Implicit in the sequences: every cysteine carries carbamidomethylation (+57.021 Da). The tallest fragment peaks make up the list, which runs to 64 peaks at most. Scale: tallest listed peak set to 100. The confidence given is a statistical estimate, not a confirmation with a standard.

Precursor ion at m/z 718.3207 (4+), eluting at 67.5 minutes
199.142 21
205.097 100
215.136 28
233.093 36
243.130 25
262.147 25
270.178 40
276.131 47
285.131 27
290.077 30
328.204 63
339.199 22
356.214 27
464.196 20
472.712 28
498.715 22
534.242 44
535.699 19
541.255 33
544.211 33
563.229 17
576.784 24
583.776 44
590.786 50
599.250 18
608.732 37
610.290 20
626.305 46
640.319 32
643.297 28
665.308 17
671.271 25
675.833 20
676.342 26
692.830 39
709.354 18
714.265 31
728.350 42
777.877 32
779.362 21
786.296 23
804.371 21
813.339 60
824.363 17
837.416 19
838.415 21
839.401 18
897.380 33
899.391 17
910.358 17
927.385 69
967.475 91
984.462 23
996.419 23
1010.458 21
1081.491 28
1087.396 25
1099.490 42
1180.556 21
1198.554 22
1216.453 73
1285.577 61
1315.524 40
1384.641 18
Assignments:
- 199.142: internal-VV
- 205.097: y1
- 270.178: internal-VVA
- 276.131: y2
- 285.131: internal-FH
- 290.077: internal-CE
- 464.196: b8++
- 535.699: b9-NH3++
- 544.211: b9++
- 599.250: b5
- 608.732: b10++
- 643.297: y11++
- 692.830: y12++
- 714.265: b6
- 728.350: y13++
- 777.877: y14++
- 813.339: b7
- 899.391: a8
- 910.358: b8-NH3
- 927.385: b8
- 984.462: y8
- 1081.491: y9-H2O
- 1087.396: b9
- 1099.490: y9
- 1180.556: y10-H2O
- 1198.554: y10
- 1216.453: b10
- 1285.577: y11
- 1315.524: b11
- 1384.641: y12
Peptide call: ANEFHDVNCEVVAVSVDSHFSHLAW as its M+1 isotope (90%)
Molecular formula: C127H181N35O40S | Theoretical neutral mass: 2868.2926 Da | Share of listed intensity explained: 52% | Backbone bonds with an ion: 15 of 24 | Protein: Thioredoxin-dependent peroxide reductase, mitochondrial (PRDX3, P30048) | Position in protein: 119-143

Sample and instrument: The sample comes from Homo sapiens. Sample conditions: strain: HCA2-hTert; material: primary fibroblasts; genotype: wild type; treatment: heavy SILAC labeling (13C6 Arg, 13C6 Lys); time: 4 days of labeling; medium: SILAC MEM with 15% dialyzed FBS; setting: confluent quiescent culture; fraction: 5. The fragments were produced by HCD.